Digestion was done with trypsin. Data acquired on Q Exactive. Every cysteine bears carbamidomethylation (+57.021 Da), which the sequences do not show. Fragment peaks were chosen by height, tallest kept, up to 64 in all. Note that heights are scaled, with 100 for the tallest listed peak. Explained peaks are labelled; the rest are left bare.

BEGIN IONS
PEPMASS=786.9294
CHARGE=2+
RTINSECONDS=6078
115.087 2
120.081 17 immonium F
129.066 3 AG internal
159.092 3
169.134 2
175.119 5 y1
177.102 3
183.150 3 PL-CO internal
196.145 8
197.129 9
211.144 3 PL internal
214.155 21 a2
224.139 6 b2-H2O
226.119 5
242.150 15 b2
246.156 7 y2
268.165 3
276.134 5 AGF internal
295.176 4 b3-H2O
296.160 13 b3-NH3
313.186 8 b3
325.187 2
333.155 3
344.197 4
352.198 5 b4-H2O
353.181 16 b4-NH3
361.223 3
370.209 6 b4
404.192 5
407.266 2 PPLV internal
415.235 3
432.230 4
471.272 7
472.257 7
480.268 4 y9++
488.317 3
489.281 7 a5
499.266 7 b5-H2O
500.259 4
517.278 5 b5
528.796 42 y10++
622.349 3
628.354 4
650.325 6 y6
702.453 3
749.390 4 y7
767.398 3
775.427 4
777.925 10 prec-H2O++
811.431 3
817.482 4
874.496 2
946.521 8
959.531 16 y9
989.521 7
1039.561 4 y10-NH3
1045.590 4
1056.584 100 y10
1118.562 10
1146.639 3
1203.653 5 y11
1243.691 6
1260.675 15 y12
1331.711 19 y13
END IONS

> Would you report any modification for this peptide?
No, nothing to report.

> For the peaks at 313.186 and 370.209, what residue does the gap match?
It works out to 57.023, which fits glycine (G) (residue mass 57.021).

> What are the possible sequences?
{"QLAGFPPLVFAGEAR": "almost certain, 99%"}
Further peaks fit a co-eluting peptide: RFQPVFVDEPTVEDTISILR (3+, m/z 787.75): y4 488.317, b5 628.354, y6 702.453, b6 775.427, y7 817.482, b7 874.496, y8 946.521, b8 989.521, y9 1045.590, b9 1118.562, y10 1146.639, y11 1243.691